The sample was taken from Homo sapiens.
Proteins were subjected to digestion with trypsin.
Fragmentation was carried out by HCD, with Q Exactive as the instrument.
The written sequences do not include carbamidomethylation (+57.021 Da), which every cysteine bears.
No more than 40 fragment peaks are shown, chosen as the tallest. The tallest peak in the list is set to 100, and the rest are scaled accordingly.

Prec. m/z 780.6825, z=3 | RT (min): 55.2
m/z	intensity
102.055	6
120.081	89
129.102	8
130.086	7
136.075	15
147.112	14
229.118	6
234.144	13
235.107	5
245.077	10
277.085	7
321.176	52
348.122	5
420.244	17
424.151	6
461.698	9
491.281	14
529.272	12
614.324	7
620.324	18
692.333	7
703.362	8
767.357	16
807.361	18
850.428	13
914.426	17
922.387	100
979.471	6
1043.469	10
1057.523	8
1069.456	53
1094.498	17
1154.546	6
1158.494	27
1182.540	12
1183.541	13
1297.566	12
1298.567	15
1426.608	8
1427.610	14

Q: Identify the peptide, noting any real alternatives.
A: VRGSEYDDFLDEFM(+15.99)EAVSSK (99%)

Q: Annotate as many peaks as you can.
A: b8 = 922.39 | b2-NH3²⁺ = 120.08 | b9 = 1069.46 | y3 = 321.18 | y10 = 1158.49 | y6 = 620.32 | b7 = 807.36 | y10-CH4SO = 1094.50 | y4 = 420.24 | y8 = 914.43 | y7 = 767.36 | b11 iso1 = 1298.57 | immonium Y = 136.08 | y1 = 147.11 | y5 = 491.28 | b12 iso1 = 1427.61 | b10 iso1 = 1183.54 | y2 = 234.14 | y8-CH4SO = 850.43 | b11 = 1297.57 | b5 = 529.27 | b10 = 1182.54 | int(DE) = 245.08 | y9 = 1043.47 | b8²⁺ = 461.70 | y1-H2O = 129.10 | b12 = 1426.61 | y7-CH4SO = 703.36 | b6 = 692.33 | int(M(+15.99)E) = 277.09 | y1-NH3 = 130.09 | int(LD) = 229.12 | y9-CH4SO = 979.47 | immonium E = 102.06 | int(EFM(+15.99)) = 424.15 | a10 = 1154.55 | int(M(+15.99)EA) = 348.12

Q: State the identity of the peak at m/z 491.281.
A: The ion at m/z 491.281 is y5, corresponding to the last 5 residues (AVSSK), charge 1+.

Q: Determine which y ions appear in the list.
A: y1, y2, y3, y4, y5, y6, y7, y8, y9 and y10.